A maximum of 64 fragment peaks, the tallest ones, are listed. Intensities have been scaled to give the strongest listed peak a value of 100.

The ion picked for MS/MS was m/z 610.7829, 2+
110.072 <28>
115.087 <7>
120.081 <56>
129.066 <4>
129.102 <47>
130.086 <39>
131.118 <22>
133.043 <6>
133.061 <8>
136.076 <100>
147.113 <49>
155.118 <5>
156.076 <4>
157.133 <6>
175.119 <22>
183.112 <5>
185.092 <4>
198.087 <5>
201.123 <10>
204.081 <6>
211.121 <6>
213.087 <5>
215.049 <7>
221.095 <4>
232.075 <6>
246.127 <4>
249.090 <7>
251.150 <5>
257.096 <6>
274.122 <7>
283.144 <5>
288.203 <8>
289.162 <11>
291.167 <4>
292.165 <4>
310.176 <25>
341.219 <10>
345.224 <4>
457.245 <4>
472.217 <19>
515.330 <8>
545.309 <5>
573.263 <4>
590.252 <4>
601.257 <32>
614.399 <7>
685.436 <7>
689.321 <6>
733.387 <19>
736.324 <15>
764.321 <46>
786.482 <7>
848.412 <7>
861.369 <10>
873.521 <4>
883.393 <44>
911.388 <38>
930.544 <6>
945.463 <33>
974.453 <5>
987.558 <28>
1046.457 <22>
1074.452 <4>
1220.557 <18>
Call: AREDEYFYK
Reliability: secure
Modifications: none
Error: +0.2 ppm
Intensity explained: 59%
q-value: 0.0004
Observed mass: 1219.551 Da
Labelled peaks: 120.081 = imm. F; 129.102 = y1-H2O; 130.086 = y1-NH3; 136.076 = imm. Y; 147.113 = y1; 211.121 = b2-NH3; 292.165 = y2-H2O; 310.176 = y2; 457.245 = y3; 472.217 = b4; 573.263 = a5; 601.257 = b5; 736.324 = a6; 764.321 = b6; 883.393 = a7; 911.388 = b7; 1046.457 = a8; 1074.452 = b8; 1220.557 = precursor

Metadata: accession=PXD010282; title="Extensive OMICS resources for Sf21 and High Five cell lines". Organisms in this study: Spodoptera frugiperda and Trichoplusia ni. Conditions of this sample: strain: Sf21; material: cells; extract: tryptic peptides, high pH reversed-phase prefractionated; method: MaxQuant Andromeda peak list, HCD FTMS. The peptides come from proteins digested with trypsin. The software merged each recognised isotope cluster into one peak at charge 1.